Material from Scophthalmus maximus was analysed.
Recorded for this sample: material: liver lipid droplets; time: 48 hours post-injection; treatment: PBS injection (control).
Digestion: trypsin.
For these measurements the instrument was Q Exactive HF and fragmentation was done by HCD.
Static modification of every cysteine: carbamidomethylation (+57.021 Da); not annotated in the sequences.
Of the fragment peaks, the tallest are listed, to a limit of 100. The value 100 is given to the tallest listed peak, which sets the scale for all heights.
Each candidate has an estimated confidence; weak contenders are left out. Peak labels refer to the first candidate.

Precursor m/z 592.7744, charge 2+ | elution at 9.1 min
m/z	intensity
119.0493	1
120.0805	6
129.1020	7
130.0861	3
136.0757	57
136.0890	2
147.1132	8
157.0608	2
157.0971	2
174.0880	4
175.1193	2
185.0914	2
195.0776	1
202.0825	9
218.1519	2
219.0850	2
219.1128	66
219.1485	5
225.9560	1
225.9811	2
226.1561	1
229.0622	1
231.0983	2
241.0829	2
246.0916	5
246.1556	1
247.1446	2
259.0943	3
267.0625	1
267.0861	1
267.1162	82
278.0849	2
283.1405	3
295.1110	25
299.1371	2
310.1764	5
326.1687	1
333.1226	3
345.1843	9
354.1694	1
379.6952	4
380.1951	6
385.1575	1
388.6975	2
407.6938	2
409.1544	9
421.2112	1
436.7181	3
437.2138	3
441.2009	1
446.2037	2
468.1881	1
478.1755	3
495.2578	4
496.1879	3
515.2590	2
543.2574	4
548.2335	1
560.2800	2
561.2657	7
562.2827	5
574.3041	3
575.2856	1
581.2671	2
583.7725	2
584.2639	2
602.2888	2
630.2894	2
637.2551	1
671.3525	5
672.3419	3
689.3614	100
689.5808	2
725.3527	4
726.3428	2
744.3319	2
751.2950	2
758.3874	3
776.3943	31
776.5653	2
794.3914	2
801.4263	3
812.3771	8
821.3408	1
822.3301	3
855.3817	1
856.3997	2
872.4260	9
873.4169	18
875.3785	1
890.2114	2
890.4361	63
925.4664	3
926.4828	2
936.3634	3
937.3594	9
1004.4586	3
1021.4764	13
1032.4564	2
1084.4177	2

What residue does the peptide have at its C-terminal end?
Lysine, symbol K.

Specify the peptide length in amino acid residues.
Length: 10 residues.

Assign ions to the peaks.
129.10 (y(1)-H2O), 130.09 (y(1)-NH3), 136.08 (immonium Y), 147.11 (y(1)), 157.10 (internal SP-CO), 174.09 (internal NS-CO), 185.09 (internal SP), 202.08 (internal NS), 246.09 (internal MN), 267.12 (a(2)), 283.14 (internal PGQ), 295.11 (b(2)), 299.14 (internal NSP), 310.18 (y(2)), 333.12 (internal MNS), 345.18 (y(6)++), 379.70 (y(7)-H2O++), 380.20 (internal PPGQ), 388.70 (y(7)++), 409.15 (b(3)), 421.21 (y(3)-NH3), 436.72 (y(8)-H2O++), 437.21 (y(8)-NH3++), 446.20 (internal PGQY), 468.19 (a(4)), 478.18 (b(4)-H2O), 495.26 (y(4)), 496.19 (b(4)), 543.26 (internal PPGQY), 575.29 (y(5)-NH3), 583.77 (precursor-H2O++), 584.26 (precursor-NH3++), 672.34 (y(6)-NH3), 689.36 (y(6)), 758.39 (y(7)-H2O), 776.39 (y(7)), 872.43 (y(8)-H2O), 873.42 (y(8)-NH3), 875.38 (b(8)), 890.44 (y(8)), 1004.46 (y(9)-NH3), 1021.48 (y(9))

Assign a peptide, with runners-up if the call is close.
YMNSPPGQYK [near certain, 99%]

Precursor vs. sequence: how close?
A theoretical m/z of 592.7739 puts the error at +0.9 ppm.

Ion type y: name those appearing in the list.
y1, y2, y4, y6, y7, y8 and y9.

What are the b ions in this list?
b2, b3, b4 and b8.